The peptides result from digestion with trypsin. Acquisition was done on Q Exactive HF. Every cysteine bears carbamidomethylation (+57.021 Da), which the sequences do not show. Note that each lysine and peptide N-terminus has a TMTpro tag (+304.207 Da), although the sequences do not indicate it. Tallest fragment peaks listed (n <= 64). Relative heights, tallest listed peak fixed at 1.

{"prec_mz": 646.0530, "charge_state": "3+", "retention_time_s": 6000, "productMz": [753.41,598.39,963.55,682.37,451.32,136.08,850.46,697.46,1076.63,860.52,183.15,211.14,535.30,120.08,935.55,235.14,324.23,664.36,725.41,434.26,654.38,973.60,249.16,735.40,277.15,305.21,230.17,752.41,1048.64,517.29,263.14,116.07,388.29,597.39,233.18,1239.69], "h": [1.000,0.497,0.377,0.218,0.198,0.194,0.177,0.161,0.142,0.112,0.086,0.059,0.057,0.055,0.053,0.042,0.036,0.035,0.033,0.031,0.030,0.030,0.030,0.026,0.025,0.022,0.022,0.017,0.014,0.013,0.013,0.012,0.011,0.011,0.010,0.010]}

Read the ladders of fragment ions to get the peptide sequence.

With m/z 646.0530 and charge 3+, the precursor has a neutral mass of 1935.137 Da.

y series from the C-terminal end, starting value H2O + H+ (19.018):
y1 451.32: +432.30 = K(+304.21)
y2 598.39: +147.07 = F
y3 697.46: +99.07 = V
y4 860.52: +163.06 = Y
y5 973.60: +113.08 = L/I
Beyond the last y ion, up to the whole peptide (MH+): 962.54 = residues not identified by this step

b series, N-terminal end first, starting from the mass of a proton (1.007):
b1 434.26: +433.25 = E with the terminal +304.21
b2 535.30: +101.04 = T
b3 682.37: +147.07 = F
b4 753.41: +71.04 = A
b5 850.46: +97.05 = P
b6 963.55: +113.09 = L/I
b7 1076.63: +113.08 = L/I
b8 1239.69: +163.06 = Y
From the last b ion to the whole peptide (MH+, less water): 678.44 = residues not identified by this step

Matched peptide: ETFAPILYVFK. Calculated mass: 1935.137 Da. Note that the steps do not separate L from I.

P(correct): 0.99
Annotated peaks:
- 451.32: y_1
- 598.39: y_2
- 697.46: y_3
- 860.52: y_4
- 973.60: y_5
- 434.26: b_1
- 535.30: b_2
- 682.37: b_3
- 753.41: b_4
- 850.46: b_5
- 963.55: b_6
- 1076.63: b_7
- 1239.69: b_8
- 517.29: b_2-H2O
- 664.36: b_3-H2O
- 735.40: b_4-H2O
- 654.38: a_3
- 725.41: a_4
- 935.55: a_6
- 1048.64: a_7
- 183.15: internal PI-CO
- 211.14: internal PI
- 235.14: internal YV-CO
- 249.16: internal LY-CO
- 263.14: internal YV
- 277.15: internal LY
- 324.23: internal PIL
- 120.08: F immonium
- 136.08: Y immonium
- 305.21: intact tag